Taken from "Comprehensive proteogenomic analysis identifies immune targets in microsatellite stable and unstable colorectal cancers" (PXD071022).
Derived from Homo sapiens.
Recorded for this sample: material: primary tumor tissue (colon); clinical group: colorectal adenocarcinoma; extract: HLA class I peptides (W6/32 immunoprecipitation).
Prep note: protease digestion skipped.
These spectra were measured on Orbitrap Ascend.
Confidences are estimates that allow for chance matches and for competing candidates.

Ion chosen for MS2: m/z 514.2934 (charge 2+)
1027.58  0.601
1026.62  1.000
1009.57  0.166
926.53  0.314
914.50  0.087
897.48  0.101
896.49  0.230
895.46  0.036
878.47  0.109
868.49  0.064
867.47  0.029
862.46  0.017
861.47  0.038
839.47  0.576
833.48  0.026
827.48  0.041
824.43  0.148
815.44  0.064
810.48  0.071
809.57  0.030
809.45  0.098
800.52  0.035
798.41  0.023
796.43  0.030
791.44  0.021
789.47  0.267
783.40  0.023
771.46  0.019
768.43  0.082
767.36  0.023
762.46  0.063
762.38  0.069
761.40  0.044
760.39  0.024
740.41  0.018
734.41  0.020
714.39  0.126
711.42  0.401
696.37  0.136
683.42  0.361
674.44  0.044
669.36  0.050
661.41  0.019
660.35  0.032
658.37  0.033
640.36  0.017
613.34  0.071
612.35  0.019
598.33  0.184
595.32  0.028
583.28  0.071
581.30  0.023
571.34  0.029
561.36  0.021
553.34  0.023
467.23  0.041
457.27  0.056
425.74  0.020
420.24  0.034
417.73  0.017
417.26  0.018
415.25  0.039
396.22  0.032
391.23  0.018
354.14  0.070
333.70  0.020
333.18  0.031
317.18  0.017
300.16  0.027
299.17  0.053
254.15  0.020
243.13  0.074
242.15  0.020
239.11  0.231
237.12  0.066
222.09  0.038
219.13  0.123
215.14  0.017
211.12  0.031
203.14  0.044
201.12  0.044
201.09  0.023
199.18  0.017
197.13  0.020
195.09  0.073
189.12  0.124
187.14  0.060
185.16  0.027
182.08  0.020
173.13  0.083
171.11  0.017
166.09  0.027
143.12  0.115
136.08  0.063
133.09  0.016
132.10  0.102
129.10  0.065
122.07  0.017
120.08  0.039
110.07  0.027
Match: THDLKTLSL [0.99]
Calculated monoisotopic mass: 1026.5710 Da
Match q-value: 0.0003
Protein match: Cleavage and polyadenylation specificity factor subunit 1 (CPSF1, Q10570)
Protein positions: 112-120
Observed mass: 1026.572 Da
Assigned peaks: 132.10 y1 | 219.13 y2 | 561.36 y5 | 674.44 y6 | 789.47 y7 | 926.53 y8 | 239.11 b2 | 354.14 b3 | 467.23 b4 | 595.32 b5 | 696.37 b6 | 809.45 b7 | 201.12 y2-18 | 415.25 y4-18 | 771.46 y7-18 | 791.44 b7-18 | 396.22 b7-18^2 | 878.47 b8-18 | 211.12 a2 | 1027.58 precursor | 110.07 imm. H